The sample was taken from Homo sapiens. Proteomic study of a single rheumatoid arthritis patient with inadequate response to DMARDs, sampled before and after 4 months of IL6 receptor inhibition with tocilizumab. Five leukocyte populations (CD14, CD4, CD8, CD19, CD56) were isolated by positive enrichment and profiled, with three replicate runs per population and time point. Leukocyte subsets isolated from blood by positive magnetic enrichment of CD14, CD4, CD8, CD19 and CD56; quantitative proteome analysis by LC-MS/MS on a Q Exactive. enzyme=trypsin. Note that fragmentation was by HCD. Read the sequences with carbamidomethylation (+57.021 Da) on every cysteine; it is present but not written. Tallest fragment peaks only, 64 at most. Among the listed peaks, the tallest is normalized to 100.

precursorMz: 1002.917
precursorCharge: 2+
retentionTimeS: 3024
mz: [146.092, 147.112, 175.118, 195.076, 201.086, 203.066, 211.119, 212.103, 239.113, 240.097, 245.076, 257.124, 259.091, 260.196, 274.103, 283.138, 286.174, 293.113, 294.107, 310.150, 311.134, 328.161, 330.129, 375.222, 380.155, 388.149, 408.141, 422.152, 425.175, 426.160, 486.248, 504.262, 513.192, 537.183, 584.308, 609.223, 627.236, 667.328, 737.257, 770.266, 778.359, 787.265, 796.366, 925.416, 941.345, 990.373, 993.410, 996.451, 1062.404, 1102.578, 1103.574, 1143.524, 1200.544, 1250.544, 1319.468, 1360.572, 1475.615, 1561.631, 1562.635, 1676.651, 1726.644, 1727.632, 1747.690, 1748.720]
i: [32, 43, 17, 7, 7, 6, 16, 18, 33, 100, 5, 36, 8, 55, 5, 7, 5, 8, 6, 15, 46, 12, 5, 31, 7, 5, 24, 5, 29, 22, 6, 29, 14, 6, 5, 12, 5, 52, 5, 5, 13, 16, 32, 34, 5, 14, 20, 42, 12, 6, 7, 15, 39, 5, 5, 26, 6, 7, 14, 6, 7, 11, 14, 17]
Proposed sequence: QQADSNCGFAEEYEDLK selected as M+1
Match probability: 90%
PTMs: only the fixed ones
Formula: C83H122N22O34S
Share of listed intensity explained: 82%
Species: Homo sapiens
Identified fragments: y1 = 147.112, y2 = 260.196, y3 = 375.222, y4 = 504.262, y5 = 667.328, y6 = 796.366, y7 = 925.416, y8 = 996.451, y9 = 1143.524, y10 = 1200.544, y11 = 1360.572, y13 = 1561.631, y14 = 1676.651, y15 = 1747.690, b2 = 257.124, b3 = 328.161, y4-H2O = 486.248, y6-H2O = 778.359, b2-H2O = 239.113, b2-NH3 = 240.097, b3-H2O = 310.150, b3-NH3 = 311.134, b4-H2O = 425.175, b4-NH3 = 426.160, b5-NH3 = 513.192, b6-NH3 = 627.236, b7-NH3 = 787.265, b9-H2O = 990.373, b10-NH3 = 1062.404, b15-H2O = 1726.644, b15-NH3 = 1727.632, prec-H2O^2 = 993.410, internal AE = 201.086, internal DS = 203.066, internal ED = 245.076, internal EE = 259.091, internal ADS = 274.103, internal EY = 293.113, internal AEE = 330.129, internal YED = 408.141, internal EEY = 422.152, internal EYED = 537.183, y13 13C = 1562.635